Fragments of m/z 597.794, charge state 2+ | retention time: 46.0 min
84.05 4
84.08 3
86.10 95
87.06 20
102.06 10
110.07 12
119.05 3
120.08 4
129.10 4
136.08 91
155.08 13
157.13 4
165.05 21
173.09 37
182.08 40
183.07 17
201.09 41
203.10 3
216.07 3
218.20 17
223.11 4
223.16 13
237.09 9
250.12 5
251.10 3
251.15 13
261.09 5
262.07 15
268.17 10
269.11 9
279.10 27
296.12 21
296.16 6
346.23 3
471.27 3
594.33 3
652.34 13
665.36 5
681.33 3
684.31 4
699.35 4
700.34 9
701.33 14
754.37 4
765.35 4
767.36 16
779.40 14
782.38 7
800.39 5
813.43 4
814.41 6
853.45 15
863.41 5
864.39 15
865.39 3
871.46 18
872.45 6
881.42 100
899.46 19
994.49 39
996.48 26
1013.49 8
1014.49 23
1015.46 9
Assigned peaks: 182.08 y1+ +Y, 296.12 y2+ +N, 652.34 y5+ +RTV, 767.36 y6+ +D, 881.42 y7+ +N, 994.49 y8+ +I, 201.09 b2+ +EA, 699.35 b6+, 800.39 b7+ +T, 899.46 b8+ +V, 1013.49 b9+ +N, 279.10 y2-NH3+, 863.41 y7-H2O+, 864.39 y7-NH3+, 183.07 b2-H2O+, 296.16 b3-H2O+, 681.33 b6-H2O+, 782.38 b7-H2O+, 996.48 b9-NH3+, 102.06 a1+, 173.09 a2+, 871.46 a8+, 84.05 E-H2O immonium, 86.10 L/I immonium, 87.06 N immonium, 136.08 Y immonium
Proposed peptide: EAINDRTVNY
Estimated confidence: 99%
Elemental formula: C50H79N15O19; Theoretical neutral mass: 1193.5677 Da; Share of listed intensity explained: 69%; Backbone bonds with an ion: 8 of 9; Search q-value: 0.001; Protein match: Puratrophin-1 (PLEKHG4, Q58EX7); Protein positions: 1059-1068; Taxon: Homo sapiens; Residues whose order the peaks leave open: E1-A2

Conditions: The biological material was derived from Homo sapiens. The sample: extract: MHC class I immunoprecipitated peptides. Measurement was carried out with no protease digestion. Spectra from orbitrap.